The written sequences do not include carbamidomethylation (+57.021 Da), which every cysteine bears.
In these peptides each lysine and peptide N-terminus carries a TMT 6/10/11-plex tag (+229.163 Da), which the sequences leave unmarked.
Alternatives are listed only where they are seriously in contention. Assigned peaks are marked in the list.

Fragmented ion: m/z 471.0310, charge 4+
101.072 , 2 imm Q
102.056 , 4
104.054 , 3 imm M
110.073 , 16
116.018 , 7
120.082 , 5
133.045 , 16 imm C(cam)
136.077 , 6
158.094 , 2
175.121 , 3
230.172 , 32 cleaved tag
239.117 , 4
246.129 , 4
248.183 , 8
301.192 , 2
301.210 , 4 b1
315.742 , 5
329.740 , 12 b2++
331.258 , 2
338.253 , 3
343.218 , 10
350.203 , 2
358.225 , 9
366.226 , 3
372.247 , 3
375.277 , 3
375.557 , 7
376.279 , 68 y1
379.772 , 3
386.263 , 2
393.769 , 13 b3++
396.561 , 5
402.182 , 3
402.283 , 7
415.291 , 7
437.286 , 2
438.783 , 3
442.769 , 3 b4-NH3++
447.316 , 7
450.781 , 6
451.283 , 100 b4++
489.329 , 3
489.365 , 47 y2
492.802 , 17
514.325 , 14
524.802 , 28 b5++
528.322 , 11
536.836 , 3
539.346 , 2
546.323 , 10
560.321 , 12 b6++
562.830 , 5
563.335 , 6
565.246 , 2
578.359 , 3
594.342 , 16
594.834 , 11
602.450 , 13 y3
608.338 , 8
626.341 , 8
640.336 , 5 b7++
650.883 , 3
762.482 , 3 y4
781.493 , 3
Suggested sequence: AKQDM(ox)ACLLK, almost certain
Modifications: oxidation on M5
Precursor mass error: +6.2 ppm
Intensity explained: 56%
Bond coverage: 9 of 9
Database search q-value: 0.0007
Precursor neutral mass: 1880.095 Da

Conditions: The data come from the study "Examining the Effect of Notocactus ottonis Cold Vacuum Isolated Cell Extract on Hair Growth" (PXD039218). Sample conditions: organism: Mus musculus; material: skin; treatment: vehicle (propylene glycol, ethanol, water); time: 1 week; fraction: 4. Digest: trypsin. Acquisition details: instrument Q Exactive, fragmentation HCD.